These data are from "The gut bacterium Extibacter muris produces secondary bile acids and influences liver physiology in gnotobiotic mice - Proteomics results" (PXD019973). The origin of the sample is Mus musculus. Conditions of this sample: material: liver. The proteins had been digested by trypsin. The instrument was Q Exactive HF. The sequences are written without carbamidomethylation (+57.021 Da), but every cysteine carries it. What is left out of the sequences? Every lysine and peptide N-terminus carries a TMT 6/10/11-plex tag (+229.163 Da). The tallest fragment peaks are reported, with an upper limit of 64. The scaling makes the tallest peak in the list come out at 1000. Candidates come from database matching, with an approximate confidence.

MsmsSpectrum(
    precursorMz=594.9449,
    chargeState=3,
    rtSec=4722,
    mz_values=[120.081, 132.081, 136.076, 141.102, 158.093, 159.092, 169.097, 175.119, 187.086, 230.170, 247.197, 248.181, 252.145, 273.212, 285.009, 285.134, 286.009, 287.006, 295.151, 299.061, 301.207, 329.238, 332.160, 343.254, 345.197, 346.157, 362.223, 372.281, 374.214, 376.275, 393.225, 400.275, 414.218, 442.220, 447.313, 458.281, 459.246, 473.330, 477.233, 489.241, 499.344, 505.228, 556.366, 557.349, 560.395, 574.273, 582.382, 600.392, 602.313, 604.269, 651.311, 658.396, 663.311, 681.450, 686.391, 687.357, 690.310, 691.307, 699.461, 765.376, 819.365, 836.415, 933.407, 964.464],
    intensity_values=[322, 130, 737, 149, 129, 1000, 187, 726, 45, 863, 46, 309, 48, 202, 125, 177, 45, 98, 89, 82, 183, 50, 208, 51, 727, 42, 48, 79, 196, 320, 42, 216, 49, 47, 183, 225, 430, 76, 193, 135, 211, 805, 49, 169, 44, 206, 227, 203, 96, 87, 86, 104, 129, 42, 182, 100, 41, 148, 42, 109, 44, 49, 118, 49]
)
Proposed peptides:
1. N(+0.98)CWQNYLDFHR - 0.99
PTMs: deamidation on N1
Elemental formula: C77[13C]4H112N21[15N]O22S
Explained intensity: 57%
Backbone bonds with an ion: 9 of 10
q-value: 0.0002
Species: Mus musculus
Precursor neutral mass: 1781.813 Da
Annotated peaks:
ion	m/z
F immonium	120.08
Y immonium	136.08
y1-NH3	158.09
W immonium	159.09
y1	175.12
whole tag	230.17
internal FH	285.13
y2-NH3	295.15
b1	345.20
y3-NH3	442.22
y3	459.25
a2	477.23
b2	505.23
y4	574.27
a3	663.31
y5	687.36
b3	691.31
b4	819.37
b5	933.41
y7	964.46